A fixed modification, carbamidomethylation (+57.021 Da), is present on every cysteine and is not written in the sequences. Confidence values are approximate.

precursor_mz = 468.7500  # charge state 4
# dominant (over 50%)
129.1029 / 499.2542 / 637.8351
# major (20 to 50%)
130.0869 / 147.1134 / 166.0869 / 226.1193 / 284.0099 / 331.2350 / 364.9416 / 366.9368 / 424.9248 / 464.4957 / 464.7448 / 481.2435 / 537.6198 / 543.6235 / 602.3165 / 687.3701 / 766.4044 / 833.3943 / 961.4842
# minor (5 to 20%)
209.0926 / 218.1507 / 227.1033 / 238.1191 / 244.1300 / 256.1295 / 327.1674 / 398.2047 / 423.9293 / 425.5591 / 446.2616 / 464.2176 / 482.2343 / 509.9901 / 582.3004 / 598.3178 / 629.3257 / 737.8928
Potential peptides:
#1 KDPGTVANKKEEEDLAK (0.99)
Mods: none
Elemental formula: C79H134N22O30
Monoisotopic mass: 1870.9636 Da
Intensity explained: 75%
Bonds covered: 12 of 16
Protein match: Signal transducing adapter molecule 1 (STAM, Q92783)
Protein positions: 162-178
Protein's organism: Homo sapiens
Neutral mass: 1870.971 Da
Residues whose order the peaks leave open: K1-D2, N8-K9
Peak annotations: 147.1134 [y_1], 218.1507 [y_2], 331.2350 [y_3], 446.2616 [y_4], 833.3943 [y_7], 961.4842 [y_8], 481.2435 [y_8++], 602.3165 [y_10++], 637.8351 [y_11++], 425.5591 [y_11+++], 687.3701 [y_12++], 737.8928 [y_13++], 766.4044 [y_14++], 543.6235 [y_15+++], 244.1300 [b_2], 398.2047 [b_4], 499.2542 [b_5], 598.3178 [b_6], 129.1029 [y_1-H2O], 130.0869 [y_1-NH3], 629.3257 [y_11-NH3++], 226.1193 [b_2-H2O], 227.1033 [b_2-NH3], 464.4957 [prec-NH3++++], 238.1191 [int(PGT-H2O)], 256.1295 [int(PGT)], 464.7448 [prec-NH3++++ isotope]

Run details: Source organism: Homo sapiens. The fragments were produced by HCD.